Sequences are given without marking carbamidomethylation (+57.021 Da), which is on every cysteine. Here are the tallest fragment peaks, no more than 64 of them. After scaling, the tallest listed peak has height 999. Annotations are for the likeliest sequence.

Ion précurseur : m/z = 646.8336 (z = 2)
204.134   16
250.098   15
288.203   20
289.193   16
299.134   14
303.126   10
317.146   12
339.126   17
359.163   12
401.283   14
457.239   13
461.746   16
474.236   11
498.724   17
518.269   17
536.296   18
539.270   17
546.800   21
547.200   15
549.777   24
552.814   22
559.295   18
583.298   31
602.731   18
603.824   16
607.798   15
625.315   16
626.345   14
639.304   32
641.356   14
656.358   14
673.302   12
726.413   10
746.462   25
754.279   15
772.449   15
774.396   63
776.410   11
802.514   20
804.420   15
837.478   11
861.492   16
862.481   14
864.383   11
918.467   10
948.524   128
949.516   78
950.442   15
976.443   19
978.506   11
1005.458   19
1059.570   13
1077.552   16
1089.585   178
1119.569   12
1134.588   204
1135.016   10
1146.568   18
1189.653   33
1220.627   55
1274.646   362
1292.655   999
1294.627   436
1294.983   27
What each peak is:
288.203	y2 +IR
401.283	y3 +I
746.462	y5 +MK(hib)
861.492	y6 +D
948.524	y7 +S
1077.552	y8 +E
1134.588	y9 +G
547.200	b6
1005.458	b9 +MK(hib)I
1059.570	y8-H2O
1292.655	precursor
Peptide matches:
1. SAGESDMK(hib)IIR | 0.40

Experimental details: The biological material was derived from Mus musculus. The sample: material: kidney. Digestion: trypsin. Analysis was carried out on timsTOF Pro. Fragment peaks have been charge-reduced to 1+ wherever their charge could be determined.